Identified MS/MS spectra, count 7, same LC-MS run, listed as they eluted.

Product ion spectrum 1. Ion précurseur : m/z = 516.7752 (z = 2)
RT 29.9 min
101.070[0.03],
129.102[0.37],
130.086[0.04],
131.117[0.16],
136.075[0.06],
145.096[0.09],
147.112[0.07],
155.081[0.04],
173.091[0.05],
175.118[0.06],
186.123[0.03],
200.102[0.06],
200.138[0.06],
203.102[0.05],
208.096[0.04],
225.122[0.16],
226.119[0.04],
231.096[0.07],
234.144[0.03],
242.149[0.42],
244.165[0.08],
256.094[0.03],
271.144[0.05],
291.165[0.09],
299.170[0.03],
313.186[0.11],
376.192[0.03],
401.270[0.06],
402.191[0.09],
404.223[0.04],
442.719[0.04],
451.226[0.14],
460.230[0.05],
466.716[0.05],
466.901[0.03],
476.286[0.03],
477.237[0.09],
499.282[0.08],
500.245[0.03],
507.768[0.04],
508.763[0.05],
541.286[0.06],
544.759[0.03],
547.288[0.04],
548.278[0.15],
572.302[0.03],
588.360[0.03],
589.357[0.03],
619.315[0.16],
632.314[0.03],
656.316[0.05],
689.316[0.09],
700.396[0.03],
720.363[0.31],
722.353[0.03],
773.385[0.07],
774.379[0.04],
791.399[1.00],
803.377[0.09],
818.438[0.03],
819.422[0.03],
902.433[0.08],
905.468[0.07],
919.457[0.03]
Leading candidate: IQATAATNSR (prob. 99%)
Molecular formula: C41H73N15O16
Theoretical neutral mass: 1031.5360 Da
Annotation:
101.070[0.03] (imm. Q),
129.102[0.37] (none),
130.086[0.04] (none),
131.117[0.16] (none),
136.075[0.06] (none),
145.096[0.09] (AT-CO internal),
147.112[0.07] (none),
155.081[0.04] (AT-H2O internal),
173.091[0.05] (AT internal),
175.118[0.06] (y_1),
186.123[0.03] (none),
200.102[0.06] (QA internal),
200.138[0.06] (none),
203.102[0.05] (none),
208.096[0.04] (none),
225.122[0.16] (b_2-NH3),
226.119[0.04] (none),
231.096[0.07] (none),
234.144[0.03] (none),
242.149[0.42] (b_2),
244.165[0.08] (none),
256.094[0.03] (none),
271.144[0.05] (none),
291.165[0.09] (none),
299.170[0.03] (none),
313.186[0.11] (b_3),
376.192[0.03] (y_3),
401.270[0.06] (none),
402.191[0.09] (none),
404.223[0.04] (none),
442.719[0.04] (none),
451.226[0.14] (y_9-H2O++),
460.230[0.05] (y_9++),
466.716[0.05] (none),
466.901[0.03] (none),
476.286[0.03] (none),
477.237[0.09] (y_4),
499.282[0.08] (none),
500.245[0.03] (none),
507.768[0.04] (p-H2O++),
508.763[0.05] (none),
541.286[0.06] (none),
544.759[0.03] (none),
547.288[0.04] (none),
548.278[0.15] (y_5),
572.302[0.03] (none),
588.360[0.03] (none),
589.357[0.03] (none),
619.315[0.16] (y_6),
632.314[0.03] (none),
656.316[0.05] (none),
689.316[0.09] (none),
700.396[0.03] (none),
720.363[0.31] (y_7),
722.353[0.03] (none),
773.385[0.07] (y_8-H2O),
774.379[0.04] (y_8-NH3),
791.399[1.00] (y_8),
803.377[0.09] (none),
818.438[0.03] (none),
819.422[0.03] (none),
902.433[0.08] (y_9-NH3),
905.468[0.07] (none),
919.457[0.03] (y_9)

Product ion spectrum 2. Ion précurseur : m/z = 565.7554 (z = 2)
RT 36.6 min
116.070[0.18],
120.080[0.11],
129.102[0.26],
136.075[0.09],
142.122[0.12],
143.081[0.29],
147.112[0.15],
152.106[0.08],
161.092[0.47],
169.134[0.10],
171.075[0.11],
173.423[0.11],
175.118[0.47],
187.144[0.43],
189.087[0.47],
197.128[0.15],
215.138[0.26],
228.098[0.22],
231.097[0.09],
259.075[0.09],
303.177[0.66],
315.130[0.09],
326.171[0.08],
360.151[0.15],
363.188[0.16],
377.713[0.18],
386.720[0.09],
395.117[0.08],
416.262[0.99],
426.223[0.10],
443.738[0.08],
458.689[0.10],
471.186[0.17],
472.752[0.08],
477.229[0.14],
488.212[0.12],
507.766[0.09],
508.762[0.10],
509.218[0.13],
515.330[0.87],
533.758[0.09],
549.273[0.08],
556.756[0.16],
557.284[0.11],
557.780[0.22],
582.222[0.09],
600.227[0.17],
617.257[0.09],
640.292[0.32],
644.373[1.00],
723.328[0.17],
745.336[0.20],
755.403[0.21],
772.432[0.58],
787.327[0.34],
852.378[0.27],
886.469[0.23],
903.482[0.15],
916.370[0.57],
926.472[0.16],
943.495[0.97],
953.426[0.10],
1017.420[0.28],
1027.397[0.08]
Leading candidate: LTEM[Oxidation]YNSEK (prob. 99%)
Molecular formula: C47H75N11O19S
Theoretical neutral mass: 1129.4961 Da
Annotation:
116.070[0.18] (none),
120.080[0.11] (none),
129.102[0.26] (y_1-H2O),
136.075[0.09] (imm. Y),
142.122[0.12] (none),
143.081[0.29] (none),
147.112[0.15] (y_1),
152.106[0.08] (none),
161.092[0.47] (none),
169.134[0.10] (none),
171.075[0.11] (none),
173.423[0.11] (none),
175.118[0.47] (none),
187.144[0.43] (a_2),
189.087[0.47] (none),
197.128[0.15] (b_2-H2O),
215.138[0.26] (b_2),
228.098[0.22] (none),
231.097[0.09] (none),
259.075[0.09] (none),
303.177[0.66] (none),
315.130[0.09] (none),
326.171[0.08] (b_3-H2O),
360.151[0.15] (none),
363.188[0.16] (y_3),
377.713[0.18] (none),
386.720[0.09] (none),
395.117[0.08] (none),
416.262[0.99] (none),
426.223[0.10] (none),
443.738[0.08] (none),
458.689[0.10] (y_7++),
471.186[0.17] (none),
472.752[0.08] (none),
477.229[0.14] (y_4),
488.212[0.12] (none),
507.766[0.09] (none),
508.762[0.10] (none),
509.218[0.13] (y_8++),
515.330[0.87] (none),
533.758[0.09] (p-CH4SO++),
549.273[0.08] (none),
556.756[0.16] (none),
557.284[0.11] (none),
557.780[0.22] (none),
582.222[0.09] (none),
600.227[0.17] (none),
617.257[0.09] (none),
640.292[0.32] (y_5),
644.373[1.00] (none),
723.328[0.17] (y_6-CH4SO),
745.336[0.20] (none),
755.403[0.21] (none),
772.432[0.58] (none),
787.327[0.34] (y_6),
852.378[0.27] (none),
886.469[0.23] (none),
903.482[0.15] (none),
916.370[0.57] (y_7),
926.472[0.16] (none),
943.495[0.97] (none),
953.426[0.10] (none),
1017.420[0.28] (y_8),
1027.397[0.08] (none)
Probable co-eluting peptide: STGNQEVIQR (2+, m/z 566.29): y_1 175.118, b_2 189.087, y_2 303.177, b_4 360.151, y_3 416.262, b_5 488.212, y_4 515.330, y_5 644.373, y_6 772.432, y_7 886.469, y_8 943.495

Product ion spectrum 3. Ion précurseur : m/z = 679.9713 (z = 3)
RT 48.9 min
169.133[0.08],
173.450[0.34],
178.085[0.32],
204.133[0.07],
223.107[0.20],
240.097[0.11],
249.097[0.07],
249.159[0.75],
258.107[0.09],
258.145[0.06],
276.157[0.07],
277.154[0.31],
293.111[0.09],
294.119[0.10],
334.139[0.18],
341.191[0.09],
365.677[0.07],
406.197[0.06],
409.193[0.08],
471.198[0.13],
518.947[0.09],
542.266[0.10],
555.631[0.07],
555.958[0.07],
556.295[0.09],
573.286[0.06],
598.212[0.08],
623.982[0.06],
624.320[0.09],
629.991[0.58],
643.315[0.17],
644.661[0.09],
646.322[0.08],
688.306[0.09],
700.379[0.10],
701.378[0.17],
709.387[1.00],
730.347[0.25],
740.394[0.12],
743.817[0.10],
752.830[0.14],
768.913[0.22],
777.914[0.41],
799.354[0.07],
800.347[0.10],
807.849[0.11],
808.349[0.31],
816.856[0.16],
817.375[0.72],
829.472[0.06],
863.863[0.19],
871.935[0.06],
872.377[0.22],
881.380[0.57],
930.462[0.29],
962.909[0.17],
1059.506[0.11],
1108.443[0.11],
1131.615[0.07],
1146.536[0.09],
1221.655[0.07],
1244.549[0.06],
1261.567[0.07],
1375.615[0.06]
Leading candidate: LYEQENDSELSSTSNHGK (prob. 99%)
Molecular formula: C83H128N24O36
Theoretical neutral mass: 2036.8923 Da
Annotation:
169.133[0.08] (none),
173.450[0.34] (none),
178.085[0.32] (none),
204.133[0.07] (y_2),
223.107[0.20] (none),
240.097[0.11] (EQ-H2O internal),
249.097[0.07] (none),
249.159[0.75] (a_2),
258.107[0.09] (EQ internal),
258.145[0.06] (none),
276.157[0.07] (none),
277.154[0.31] (b_2),
293.111[0.09] (YE internal),
294.119[0.10] (none),
334.139[0.18] (none),
341.191[0.09] (y_3),
365.677[0.07] (y_7++),
406.197[0.06] (b_3),
409.193[0.08] (y_8++),
471.198[0.13] (none),
518.947[0.09] (none),
542.266[0.10] (y_5),
555.631[0.07] (none),
555.958[0.07] (none),
556.295[0.09] (none),
573.286[0.06] (none),
598.212[0.08] (none),
623.982[0.06] (none),
624.320[0.09] (none),
629.991[0.58] (none),
643.315[0.17] (y_6),
644.661[0.09] (none),
646.322[0.08] (none),
688.306[0.09] (y_13++),
700.379[0.10] (none),
701.378[0.17] (none),
709.387[1.00] (none),
730.347[0.25] (y_7),
740.394[0.12] (none),
743.817[0.10] (y_14-H2O++),
752.830[0.14] (y_14++),
768.913[0.22] (none),
777.914[0.41] (none),
799.354[0.07] (none),
800.347[0.10] (y_8-NH3),
807.849[0.11] (y_15-H2O++),
808.349[0.31] (y_15-NH3++),
816.856[0.16] (y_15++),
817.375[0.72] (y_8),
829.472[0.06] (none),
863.863[0.19] (none),
871.935[0.06] (none),
872.377[0.22] (y_16-H2O++),
881.380[0.57] (y_16++),
930.462[0.29] (y_9),
962.909[0.17] (y_17++),
1059.506[0.11] (y_10),
1108.443[0.11] (b_9),
1131.615[0.07] (none),
1146.536[0.09] (y_11),
1221.655[0.07] (none),
1244.549[0.06] (none),
1261.567[0.07] (y_12),
1375.615[0.06] (y_13)

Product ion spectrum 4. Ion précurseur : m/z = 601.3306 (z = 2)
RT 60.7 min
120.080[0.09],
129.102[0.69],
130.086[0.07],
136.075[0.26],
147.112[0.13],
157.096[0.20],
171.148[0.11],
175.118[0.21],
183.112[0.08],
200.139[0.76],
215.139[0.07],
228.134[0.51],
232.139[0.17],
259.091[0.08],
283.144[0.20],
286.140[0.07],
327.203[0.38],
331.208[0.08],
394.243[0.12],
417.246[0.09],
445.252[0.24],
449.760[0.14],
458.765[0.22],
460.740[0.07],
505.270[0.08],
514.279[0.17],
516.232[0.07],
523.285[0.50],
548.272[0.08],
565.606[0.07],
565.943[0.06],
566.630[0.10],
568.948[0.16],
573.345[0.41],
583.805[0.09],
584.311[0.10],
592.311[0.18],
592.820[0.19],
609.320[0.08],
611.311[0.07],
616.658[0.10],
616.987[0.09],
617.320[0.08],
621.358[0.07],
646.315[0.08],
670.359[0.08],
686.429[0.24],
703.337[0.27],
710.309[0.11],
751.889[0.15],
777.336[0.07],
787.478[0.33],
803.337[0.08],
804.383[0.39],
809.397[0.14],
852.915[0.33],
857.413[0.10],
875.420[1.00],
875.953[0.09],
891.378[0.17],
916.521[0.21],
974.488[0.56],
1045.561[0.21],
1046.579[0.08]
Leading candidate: GVEETLKNVGR (prob. 99%)
Molecular formula: C50H88N16O18
Theoretical neutral mass: 1200.6463 Da
Annotation:
120.080[0.09] (none),
129.102[0.69] (a_2),
130.086[0.07] (none),
136.075[0.26] (none),
147.112[0.13] (none),
157.096[0.20] (b_2),
171.148[0.11] (none),
175.118[0.21] (y_1),
183.112[0.08] (none),
200.139[0.76] (none),
215.139[0.07] (none),
228.134[0.51] (none),
232.139[0.17] (y_2),
259.091[0.08] (none),
283.144[0.20] (none),
286.140[0.07] (b_3),
327.203[0.38] (none),
331.208[0.08] (y_3),
394.243[0.12] (y_7++),
417.246[0.09] (none),
445.252[0.24] (y_4),
449.760[0.14] (y_8-H2O++),
458.765[0.22] (y_8++),
460.740[0.07] (none),
505.270[0.08] (b_10-H2O++),
514.279[0.17] (b_10++),
516.232[0.07] (b_5),
523.285[0.50] (y_9++),
548.272[0.08] (none),
565.606[0.07] (none),
565.943[0.06] (none),
566.630[0.10] (none),
568.948[0.16] (none),
573.345[0.41] (y_5),
583.805[0.09] (none),
584.311[0.10] (none),
592.311[0.18] (none),
592.820[0.19] (p-NH3++),
609.320[0.08] (none),
611.311[0.07] (b_6-H2O),
616.658[0.10] (none),
616.987[0.09] (none),
617.320[0.08] (none),
621.358[0.07] (none),
646.315[0.08] (none),
670.359[0.08] (none),
686.429[0.24] (y_6),
703.337[0.27] (none),
710.309[0.11] (none),
751.889[0.15] (none),
777.336[0.07] (none),
787.478[0.33] (y_7),
803.337[0.08] (none),
804.383[0.39] (none),
809.397[0.14] (none),
852.915[0.33] (none),
857.413[0.10] (none),
875.420[1.00] (none),
875.953[0.09] (none),
891.378[0.17] (none),
916.521[0.21] (y_8),
974.488[0.56] (none),
1045.561[0.21] (y_9),
1046.579[0.08] (none)
Probable co-eluting peptide: NLVATGNDIER (2+, m/z 601.31): b_2 228.134, b_3 327.203, y_3 417.246, y_5 646.315, y_6 703.337, y_7 804.383, y_8 875.420, y_9 974.488

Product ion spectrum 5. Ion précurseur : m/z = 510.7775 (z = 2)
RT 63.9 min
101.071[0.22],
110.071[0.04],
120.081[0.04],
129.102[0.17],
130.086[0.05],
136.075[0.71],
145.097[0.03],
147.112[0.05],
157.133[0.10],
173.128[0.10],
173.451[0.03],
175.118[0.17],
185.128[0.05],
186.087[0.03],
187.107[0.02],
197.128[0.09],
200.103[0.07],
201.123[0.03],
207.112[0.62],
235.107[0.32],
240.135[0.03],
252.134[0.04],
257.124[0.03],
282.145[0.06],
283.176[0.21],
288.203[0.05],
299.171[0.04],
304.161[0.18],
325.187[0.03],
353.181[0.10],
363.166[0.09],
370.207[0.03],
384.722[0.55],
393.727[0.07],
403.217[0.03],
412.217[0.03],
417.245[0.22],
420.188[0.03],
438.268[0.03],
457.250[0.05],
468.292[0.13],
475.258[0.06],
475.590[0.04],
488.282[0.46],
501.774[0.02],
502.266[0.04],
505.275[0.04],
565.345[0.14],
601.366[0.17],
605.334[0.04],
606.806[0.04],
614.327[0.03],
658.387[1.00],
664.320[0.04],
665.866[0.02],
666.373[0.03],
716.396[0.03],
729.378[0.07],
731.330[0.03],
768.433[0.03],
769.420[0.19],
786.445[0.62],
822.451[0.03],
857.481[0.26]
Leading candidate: YAQGLAIER (prob. 99%)
Molecular formula: C45H73N13O14
Theoretical neutral mass: 1019.5400 Da
Annotation:
101.071[0.22] (imm. Q),
110.071[0.04] (none),
120.081[0.04] (none),
129.102[0.17] (none),
130.086[0.05] (none),
136.075[0.71] (imm. Y),
145.097[0.03] (none),
147.112[0.05] (none),
157.133[0.10] (LA-CO internal),
173.128[0.10] (none),
173.451[0.03] (none),
175.118[0.17] (y_1),
185.128[0.05] (LA internal),
186.087[0.03] (QG internal),
187.107[0.02] (none),
197.128[0.09] (none),
200.103[0.07] (AQ internal),
201.123[0.03] (none),
207.112[0.62] (a_2),
235.107[0.32] (b_2),
240.135[0.03] (none),
252.134[0.04] (none),
257.124[0.03] (AQG internal),
282.145[0.06] (none),
283.176[0.21] (none),
288.203[0.05] (none),
299.171[0.04] (QGL internal),
304.161[0.18] (y_2),
325.187[0.03] (none),
353.181[0.10] (none),
363.166[0.09] (b_3),
370.207[0.03] (AQGL internal),
384.722[0.55] (y_7-H2O++),
393.727[0.07] (y_7++),
403.217[0.03] (none),
412.217[0.03] (none),
417.245[0.22] (y_3),
420.188[0.03] (b_4),
438.268[0.03] (none),
457.250[0.05] (none),
468.292[0.13] (none),
475.258[0.06] (none),
475.590[0.04] (none),
488.282[0.46] (y_4),
501.774[0.02] (p-H2O++),
502.266[0.04] (p-NH3++),
505.275[0.04] (none),
565.345[0.14] (none),
601.366[0.17] (y_5),
605.334[0.04] (none),
606.806[0.04] (none),
614.327[0.03] (none),
658.387[1.00] (y_6),
664.320[0.04] (none),
665.866[0.02] (none),
666.373[0.03] (none),
716.396[0.03] (none),
729.378[0.07] (none),
731.330[0.03] (none),
768.433[0.03] (y_7-H2O),
769.420[0.19] (y_7-NH3),
786.445[0.62] (y_7),
822.451[0.03] (none),
857.481[0.26] (y_8)

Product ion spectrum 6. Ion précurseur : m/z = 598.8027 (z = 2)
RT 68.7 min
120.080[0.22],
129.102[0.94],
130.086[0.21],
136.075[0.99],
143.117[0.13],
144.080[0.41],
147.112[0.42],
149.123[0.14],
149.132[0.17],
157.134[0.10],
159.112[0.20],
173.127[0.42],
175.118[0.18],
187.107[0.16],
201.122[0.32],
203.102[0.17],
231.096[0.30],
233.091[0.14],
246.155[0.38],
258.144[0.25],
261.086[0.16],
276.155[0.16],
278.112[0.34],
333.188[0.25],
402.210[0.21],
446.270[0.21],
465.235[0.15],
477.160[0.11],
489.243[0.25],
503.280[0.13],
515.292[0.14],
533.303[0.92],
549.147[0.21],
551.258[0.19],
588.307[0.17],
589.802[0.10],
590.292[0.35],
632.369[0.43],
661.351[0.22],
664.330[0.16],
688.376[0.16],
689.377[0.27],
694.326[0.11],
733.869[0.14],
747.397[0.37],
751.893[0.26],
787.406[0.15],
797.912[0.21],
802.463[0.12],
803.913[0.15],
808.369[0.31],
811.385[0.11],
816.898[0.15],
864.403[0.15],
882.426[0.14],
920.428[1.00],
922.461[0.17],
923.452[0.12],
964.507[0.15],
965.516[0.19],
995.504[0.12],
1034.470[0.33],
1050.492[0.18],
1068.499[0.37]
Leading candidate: KGFC[+58.0055]SINIEK (prob. 90%)
Annotation:
120.080[0.22] (imm. F),
129.102[0.94] (y_1-H2O),
130.086[0.21] (y_1-NH3),
136.075[0.99] (none),
143.117[0.13] (none),
144.080[0.41] (none),
147.112[0.42] (y_1),
149.123[0.14] (none),
149.132[0.17] (none),
157.134[0.10] (none),
159.112[0.20] (none),
173.127[0.42] (none),
175.118[0.18] (none),
187.107[0.16] (none),
201.122[0.32] (none),
203.102[0.17] (none),
231.096[0.30] (none),
233.091[0.14] (none),
246.155[0.38] (none),
258.144[0.25] (y_2-H2O),
261.086[0.16] (none),
276.155[0.16] (y_2),
278.112[0.34] (none),
333.188[0.25] (b_3),
402.210[0.21] (none),
446.270[0.21] (none),
465.235[0.15] (none),
477.160[0.11] (none),
489.243[0.25] (none),
503.280[0.13] (y_4),
515.292[0.14] (none),
533.303[0.92] (none),
549.147[0.21] (none),
551.258[0.19] (none),
588.307[0.17] (none),
589.802[0.10] (p-H2O++),
590.292[0.35] (p-NH3++),
632.369[0.43] (none),
661.351[0.22] (none),
664.330[0.16] (none),
688.376[0.16] (none),
689.377[0.27] (none),
694.326[0.11] (b_6),
733.869[0.14] (none),
747.397[0.37] (none),
751.893[0.26] (none),
787.406[0.15] (none),
797.912[0.21] (none),
802.463[0.12] (none),
803.913[0.15] (none),
808.369[0.31] (b_7),
811.385[0.11] (none),
816.898[0.15] (none),
864.403[0.15] (y_7),
882.426[0.14] (none),
920.428[1.00] (none),
922.461[0.17] (none),
923.452[0.12] (none),
964.507[0.15] (none),
965.516[0.19] (none),
995.504[0.12] (none),
1034.470[0.33] (none),
1050.492[0.18] (b_9),
1068.499[0.37] (y_9)

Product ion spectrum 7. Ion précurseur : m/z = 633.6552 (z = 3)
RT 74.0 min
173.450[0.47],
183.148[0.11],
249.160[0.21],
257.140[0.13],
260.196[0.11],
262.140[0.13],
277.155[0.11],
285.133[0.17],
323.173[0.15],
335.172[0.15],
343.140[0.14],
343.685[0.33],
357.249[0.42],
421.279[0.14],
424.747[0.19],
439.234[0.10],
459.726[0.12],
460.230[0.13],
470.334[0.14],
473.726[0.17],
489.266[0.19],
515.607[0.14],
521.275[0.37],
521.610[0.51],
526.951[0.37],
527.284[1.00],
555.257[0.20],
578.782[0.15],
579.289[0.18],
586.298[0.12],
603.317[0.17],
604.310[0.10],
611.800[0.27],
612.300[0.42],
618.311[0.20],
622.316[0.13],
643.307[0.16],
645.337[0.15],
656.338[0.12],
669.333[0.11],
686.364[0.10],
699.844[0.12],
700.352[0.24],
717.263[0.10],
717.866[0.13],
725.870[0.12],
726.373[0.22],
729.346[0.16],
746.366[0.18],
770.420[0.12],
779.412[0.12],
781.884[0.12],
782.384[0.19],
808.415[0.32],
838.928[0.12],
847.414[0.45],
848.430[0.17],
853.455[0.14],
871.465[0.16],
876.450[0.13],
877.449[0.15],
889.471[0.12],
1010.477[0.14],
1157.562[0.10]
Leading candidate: EAQKIFATYTQEQVDK (prob. 85%) or EAQKFIATYTQEQVDK (prob. 5%)
These differ by one swap of neighbours.
Molecular formula: C84H131N21O29
Theoretical neutral mass: 1897.9422 Da
Annotation, assuming the first:
173.450[0.47] (none),
183.148[0.11] (none),
249.160[0.21] (none),
257.140[0.13] (none),
260.196[0.11] (none),
262.140[0.13] (y_2),
277.155[0.11] (b_5-NH3++),
285.133[0.17] (none),
323.173[0.15] (none),
335.172[0.15] (none),
343.140[0.14] (none),
343.685[0.33] (none),
357.249[0.42] (none),
421.279[0.14] (none),
424.747[0.19] (none),
439.234[0.10] (none),
459.726[0.12] (none),
460.230[0.13] (none),
470.334[0.14] (none),
473.726[0.17] (none),
489.266[0.19] (y_4),
515.607[0.14] (none),
521.275[0.37] (none),
521.610[0.51] (none),
526.951[0.37] (none),
527.284[1.00] (none),
555.257[0.20] (none),
578.782[0.15] (none),
579.289[0.18] (none),
586.298[0.12] (none),
603.317[0.17] (none),
604.310[0.10] (none),
611.800[0.27] (none),
612.300[0.42] (none),
618.311[0.20] (y_5),
622.316[0.13] (none),
643.307[0.16] (none),
645.337[0.15] (none),
656.338[0.12] (none),
669.333[0.11] (none),
686.364[0.10] (none),
699.844[0.12] (none),
700.352[0.24] (none),
717.263[0.10] (none),
717.866[0.13] (none),
725.870[0.12] (none),
726.373[0.22] (none),
729.346[0.16] (y_6-NH3),
746.366[0.18] (y_6),
770.420[0.12] (b_7-H2O),
779.412[0.12] (none),
781.884[0.12] (none),
782.384[0.19] (none),
808.415[0.32] (none),
838.928[0.12] (none),
847.414[0.45] (y_7),
848.430[0.17] (none),
853.455[0.14] (none),
871.465[0.16] (b_8-H2O),
876.450[0.13] (y_15-H2O++),
877.449[0.15] (none),
889.471[0.12] (b_8),
1010.477[0.14] (y_8),
1157.562[0.10] (none)

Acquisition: Study of urolithin metabolism by gut Enterocloster species. Cultures of E. asparagiformis, E. citroniae and E. pacaense were treated with urolithin M6 or DMSO vehicle, and untargeted proteomics was used to find proteins induced by the urolithin, leading to a 10-hydroxy urolithin dehydroxylase operon (uxd). Experimental condition: material: cell lysate; treatment: vehicle (DMSO); time: 4 h. Digestion protease: trypsin. Data acquired on Orbitrap Fusion.